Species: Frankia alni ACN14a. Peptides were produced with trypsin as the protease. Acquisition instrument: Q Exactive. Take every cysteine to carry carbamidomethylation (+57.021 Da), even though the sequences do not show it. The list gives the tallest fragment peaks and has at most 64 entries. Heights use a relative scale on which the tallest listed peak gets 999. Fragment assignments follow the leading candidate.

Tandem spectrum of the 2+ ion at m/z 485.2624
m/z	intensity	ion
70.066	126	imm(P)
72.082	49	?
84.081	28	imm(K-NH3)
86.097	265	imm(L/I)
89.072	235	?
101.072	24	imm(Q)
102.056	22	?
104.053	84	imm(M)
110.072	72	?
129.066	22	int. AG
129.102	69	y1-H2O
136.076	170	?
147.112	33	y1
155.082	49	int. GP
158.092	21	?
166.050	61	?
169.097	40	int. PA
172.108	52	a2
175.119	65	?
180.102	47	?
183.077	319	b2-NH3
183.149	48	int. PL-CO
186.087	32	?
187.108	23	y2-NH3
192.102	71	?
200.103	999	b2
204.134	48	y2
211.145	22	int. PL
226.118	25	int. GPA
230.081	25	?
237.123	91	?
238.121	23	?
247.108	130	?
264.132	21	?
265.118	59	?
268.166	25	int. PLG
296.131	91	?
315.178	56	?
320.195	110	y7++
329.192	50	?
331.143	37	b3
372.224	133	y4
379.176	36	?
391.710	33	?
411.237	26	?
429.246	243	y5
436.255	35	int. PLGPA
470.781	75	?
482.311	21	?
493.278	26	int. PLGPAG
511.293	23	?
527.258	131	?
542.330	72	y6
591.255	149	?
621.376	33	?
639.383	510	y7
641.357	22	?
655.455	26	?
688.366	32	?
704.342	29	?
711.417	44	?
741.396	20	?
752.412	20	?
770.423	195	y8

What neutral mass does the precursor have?
968.510 Da, found by subtracting 1.00728 from the m/z and multiplying the difference by 2.

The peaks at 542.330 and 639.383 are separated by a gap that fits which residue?
Measured gap 97.053 versus residue mass 97.053: a match to proline (P).

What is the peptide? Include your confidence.
AQMPLGPAGK, probability 0.99